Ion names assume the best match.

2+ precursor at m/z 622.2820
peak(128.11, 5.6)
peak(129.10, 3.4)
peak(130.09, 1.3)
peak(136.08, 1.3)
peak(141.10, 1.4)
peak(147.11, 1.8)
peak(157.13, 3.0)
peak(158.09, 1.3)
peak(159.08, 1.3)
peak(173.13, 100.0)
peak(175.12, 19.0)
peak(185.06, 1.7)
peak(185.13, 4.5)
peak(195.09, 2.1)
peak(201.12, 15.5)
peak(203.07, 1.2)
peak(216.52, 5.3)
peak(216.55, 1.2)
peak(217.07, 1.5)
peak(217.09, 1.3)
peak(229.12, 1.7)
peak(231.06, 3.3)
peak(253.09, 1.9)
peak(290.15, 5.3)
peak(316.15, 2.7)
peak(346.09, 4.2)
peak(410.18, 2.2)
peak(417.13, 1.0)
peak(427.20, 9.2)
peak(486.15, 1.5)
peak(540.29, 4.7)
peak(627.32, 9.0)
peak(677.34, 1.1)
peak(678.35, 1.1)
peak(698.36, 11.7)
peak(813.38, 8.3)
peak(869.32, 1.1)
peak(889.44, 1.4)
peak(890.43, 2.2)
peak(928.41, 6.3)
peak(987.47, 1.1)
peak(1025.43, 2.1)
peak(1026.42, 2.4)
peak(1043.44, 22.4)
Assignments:
175.12  y1 +R
290.15  y2 +D
427.20  y3 +H
540.29  y4 +I
627.32  y5 +S
698.36  y6 +A
813.38  y7 +D
928.41  y8 +D
1043.44  y9 +D
201.12  b2 +SI
316.15  b3 +D
158.09  y1-NH3
410.18  y3-NH3
1025.43  y9-H2O
173.13  a2
159.08  internal-AS
203.07  internal-DD-CO
229.12  internal-ID
231.06  internal-DD
253.09  internal-HD
346.09  internal-DDD
417.13  internal-DDDA
1026.42  y9-H2O isotope
Peptide: SIDDDASIHDR
Conf.: confident, 99%
Modified residues: none
Chemical formula: C49H78N16O22
Intensity explained: 84%
Taxon: Mus musculus
Precursor neutral mass: 1242.549 Da

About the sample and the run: Sampled organism(s): Mus musculus. Experimental condition: strain: E14 embryonic stem cells; material: cells; treatment: bait: 3HA-Ssrp1; extract: anti-HA immunoprecipitation. Enzymatic digestion was performed using trypsin. Fragmentation: HCD; instrument: Q Exactive.